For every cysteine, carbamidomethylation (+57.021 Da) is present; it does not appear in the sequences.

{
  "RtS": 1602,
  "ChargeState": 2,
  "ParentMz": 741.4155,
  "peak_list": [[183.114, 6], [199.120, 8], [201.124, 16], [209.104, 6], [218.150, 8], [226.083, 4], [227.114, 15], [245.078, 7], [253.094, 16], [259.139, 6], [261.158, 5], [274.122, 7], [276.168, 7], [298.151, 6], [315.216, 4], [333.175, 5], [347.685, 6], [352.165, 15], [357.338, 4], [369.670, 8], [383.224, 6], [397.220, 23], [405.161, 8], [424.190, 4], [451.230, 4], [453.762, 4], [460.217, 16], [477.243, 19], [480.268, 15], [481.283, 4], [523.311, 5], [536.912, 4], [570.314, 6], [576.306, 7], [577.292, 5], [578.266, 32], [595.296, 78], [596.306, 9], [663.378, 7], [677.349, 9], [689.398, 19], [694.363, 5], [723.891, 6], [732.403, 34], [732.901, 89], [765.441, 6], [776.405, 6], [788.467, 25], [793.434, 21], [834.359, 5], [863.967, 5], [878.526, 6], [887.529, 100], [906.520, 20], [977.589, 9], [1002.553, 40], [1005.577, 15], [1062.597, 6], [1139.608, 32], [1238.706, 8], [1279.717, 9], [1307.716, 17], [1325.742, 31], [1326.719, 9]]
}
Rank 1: RSVHDVVLVGGSTR (confident)
Molecular formula: C62H108N22O20 | Theoretical neutral mass: 1480.8110 Da | Error: +3.7 ppm | Bond coverage: 12 of 13 | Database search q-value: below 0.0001 | Neutral mass: 1480.816 Da
Marked peaks: b2-NH3 = 227.11; int HD = 253.09; y2-NH3 = 259.14; y2 = 276.17; a3 = 315.22; int VHD = 352.17; b7(2+) = 397.22; int VHDV = 451.23; b8(2+) = 453.76; y5-NH3 = 460.22; y5 = 477.24; b4 = 480.27; y11(2+) = 570.31; y6 = 576.31; b5-H2O = 577.29; b5-NH3 = 578.27; b5 = 595.30; b6-NH3 = 677.35; y7 = 689.40; b6 = 694.36; parent-H2O(2+) = 732.40; parent-NH3(2+) = 732.90; a7 = 765.44; b7-NH3 = 776.41; y8 = 788.47; b7 = 793.43; a8 = 878.53; y9 = 887.53; b8 = 906.52; a9 = 977.59; y10 = 1002.55; b9 = 1005.58; b10 = 1062.60; y11 = 1139.61; y12 = 1238.71; a13 = 1279.72; b13 = 1307.72; y13 = 1325.74

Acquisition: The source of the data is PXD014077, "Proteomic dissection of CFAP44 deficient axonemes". The sample was sourced from Leishmania mexicana MHOM/GT/2001/U1103. Recorded for this sample: strain: MHOM/GT/2001/U1103 Cas9 T7; material: flagellar skeletons (axonemes) of promastigotes; genotype: parental (Cas9 T7); extract: detergent- and salt-insoluble flagellar skeleton fraction. Proteolysis: trypsin. Instrument and fragmentation method: Q Exactive, HCD.